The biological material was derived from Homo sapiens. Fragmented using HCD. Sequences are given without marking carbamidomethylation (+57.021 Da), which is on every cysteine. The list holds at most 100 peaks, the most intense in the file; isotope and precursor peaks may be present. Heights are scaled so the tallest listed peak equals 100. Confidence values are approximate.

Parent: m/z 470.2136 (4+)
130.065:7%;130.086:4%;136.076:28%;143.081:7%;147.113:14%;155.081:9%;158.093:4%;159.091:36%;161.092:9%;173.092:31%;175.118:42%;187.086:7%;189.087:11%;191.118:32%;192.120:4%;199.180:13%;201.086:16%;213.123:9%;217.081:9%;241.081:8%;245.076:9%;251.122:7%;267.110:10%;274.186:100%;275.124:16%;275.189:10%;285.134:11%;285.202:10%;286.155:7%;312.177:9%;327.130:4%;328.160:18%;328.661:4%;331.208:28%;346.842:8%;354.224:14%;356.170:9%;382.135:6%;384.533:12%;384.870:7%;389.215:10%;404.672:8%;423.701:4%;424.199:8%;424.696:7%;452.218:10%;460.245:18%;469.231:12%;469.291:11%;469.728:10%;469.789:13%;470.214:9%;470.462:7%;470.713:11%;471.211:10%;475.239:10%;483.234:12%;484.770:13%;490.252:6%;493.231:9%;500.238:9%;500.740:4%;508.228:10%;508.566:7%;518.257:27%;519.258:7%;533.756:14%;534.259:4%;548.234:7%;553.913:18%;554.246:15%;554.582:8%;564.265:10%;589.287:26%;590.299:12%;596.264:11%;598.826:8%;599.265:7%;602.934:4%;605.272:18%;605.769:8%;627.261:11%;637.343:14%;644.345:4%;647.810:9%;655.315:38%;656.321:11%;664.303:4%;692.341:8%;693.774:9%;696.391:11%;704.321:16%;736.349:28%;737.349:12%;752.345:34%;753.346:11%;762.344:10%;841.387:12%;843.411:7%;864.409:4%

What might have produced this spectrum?
AFHHEEGASAWHEDVR
Confidence in the match: firm, 99%
Lower-ranked matches: nothing close

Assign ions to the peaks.
- y(2), 274.186
- y(1), 175.118
- y(5), 655.315
- immonium W, 159.091
- a(2), 191.118
- y(4), 518.257
- y(5)++, 328.160
- y(14)+++, 553.913
- y(14)+++ isotope, 554.246
- y(6), 841.387
- y(5) isotope, 656.321
- precursor++++ 2nd isotope, 470.713
- y(3), 389.215
- y(13)+++, 508.228
- y(2) isotope, 275.189
- y(10)++, 564.265
- y(8)++, 500.238
- b(4), 493.231
- b(3), 356.170
- precursor++++, 470.214
- y(14)+++ 2nd isotope, 554.582
- b(7)++, 404.672
- y(13)+++ isotope, 508.566
- y(4) isotope, 519.258
- precursor++++ isotope, 470.462
- y(4)-NH3++, 251.122
- int. HED, 382.135
- y(8)++ isotope, 500.740
- y(1)-NH3, 158.093
- y(5)++ isotope, 328.661
- y(15)+++, 602.934
- a(2) isotope, 192.120
Probable co-eluting peptide: AEEDTQFNYHR, 3+, precursor 470.54. Ions: b(2) 201.086, y(2) 312.177, y(3) 475.239, y(4) 589.287, y(5) 736.349, y(6) 864.409